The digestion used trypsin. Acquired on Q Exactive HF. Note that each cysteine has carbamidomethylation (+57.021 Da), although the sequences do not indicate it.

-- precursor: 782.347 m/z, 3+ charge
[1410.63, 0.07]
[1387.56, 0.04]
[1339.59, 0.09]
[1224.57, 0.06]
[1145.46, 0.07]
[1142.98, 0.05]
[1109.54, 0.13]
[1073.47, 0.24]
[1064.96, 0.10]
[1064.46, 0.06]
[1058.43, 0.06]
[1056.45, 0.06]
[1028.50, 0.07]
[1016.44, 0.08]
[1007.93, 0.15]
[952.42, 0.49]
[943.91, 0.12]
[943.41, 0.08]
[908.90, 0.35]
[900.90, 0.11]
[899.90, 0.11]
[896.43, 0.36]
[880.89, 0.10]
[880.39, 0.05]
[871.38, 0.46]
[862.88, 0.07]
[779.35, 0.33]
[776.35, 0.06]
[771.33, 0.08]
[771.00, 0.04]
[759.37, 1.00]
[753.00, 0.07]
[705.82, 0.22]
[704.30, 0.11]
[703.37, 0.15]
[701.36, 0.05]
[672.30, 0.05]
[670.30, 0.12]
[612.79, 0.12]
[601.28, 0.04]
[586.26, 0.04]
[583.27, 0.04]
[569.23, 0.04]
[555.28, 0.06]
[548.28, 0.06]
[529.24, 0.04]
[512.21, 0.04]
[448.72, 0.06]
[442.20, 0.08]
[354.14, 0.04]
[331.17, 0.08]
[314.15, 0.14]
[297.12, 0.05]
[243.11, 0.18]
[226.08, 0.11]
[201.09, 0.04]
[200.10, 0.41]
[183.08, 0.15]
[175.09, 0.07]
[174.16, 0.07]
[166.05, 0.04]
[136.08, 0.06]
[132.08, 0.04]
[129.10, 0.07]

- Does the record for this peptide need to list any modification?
  Yes, the following: oxidation on W7.

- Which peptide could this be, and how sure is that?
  {"AQNQSGW(+15.99)FADDNVHPNTTGNR": "90%"}

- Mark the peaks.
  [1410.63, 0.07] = y_13
[1387.56, 0.04] = ?
[1339.59, 0.09] = y_12
[1224.57, 0.06] = y_11
[1145.46, 0.07] = ?
[1142.98, 0.05] = ?
[1109.54, 0.13] = y_10
[1073.47, 0.24] = y_19²⁺
[1064.96, 0.10] = y_19-NH3²⁺
[1064.46, 0.06] = y_19-H2O²⁺
[1058.43, 0.06] = ?
[1056.45, 0.06] = ?
[1028.50, 0.07] = ?
[1016.44, 0.08] = y_18²⁺
[1007.93, 0.15] = y_18-NH3²⁺
[952.42, 0.49] = y_17²⁺
[943.91, 0.12] = y_17-NH3²⁺
[943.41, 0.08] = y_17-H2O²⁺
[908.90, 0.35] = y_16²⁺
[900.90, 0.11] = ?
[899.90, 0.11] = y_16-H2O²⁺
[896.43, 0.36] = y_8
[880.89, 0.10] = y_15²⁺ isotope
[880.39, 0.05] = y_15²⁺
[871.38, 0.46] = y_15-H2O²⁺
[862.88, 0.07] = ?
[779.35, 0.33] = y_14²⁺
[776.35, 0.06] = precursor-H2O³⁺
[771.33, 0.08] = ?
[771.00, 0.04] = ?
[759.37, 1.00] = y_7
[753.00, 0.07] = ?
[705.82, 0.22] = y_13²⁺
[704.30, 0.11] = ?
[703.37, 0.15] = ?
[701.36, 0.05] = ?
[672.30, 0.05] = ?
[670.30, 0.12] = y_12²⁺
[612.79, 0.12] = y_11²⁺
[601.28, 0.04] = ?
[586.26, 0.04] = b_6
[583.27, 0.04] = ?
[569.23, 0.04] = b_6-NH3
[555.28, 0.06] = y_10²⁺
[548.28, 0.06] = y_5
[529.24, 0.04] = b_5
[512.21, 0.04] = b_5-NH3
[448.72, 0.06] = y_8²⁺
[442.20, 0.08] = b_4
[354.14, 0.04] = ?
[331.17, 0.08] = ?
[314.15, 0.14] = b_3
[297.12, 0.05] = b_3-NH3
[243.11, 0.18] = internal QN
[226.08, 0.11] = ?
[201.09, 0.04] = ?
[200.10, 0.41] = b_2
[183.08, 0.15] = b_2-NH3
[175.09, 0.07] = ?
[174.16, 0.07] = ?
[166.05, 0.04] = ?
[136.08, 0.06] = ?
[132.08, 0.04] = ?
[129.10, 0.07] = ?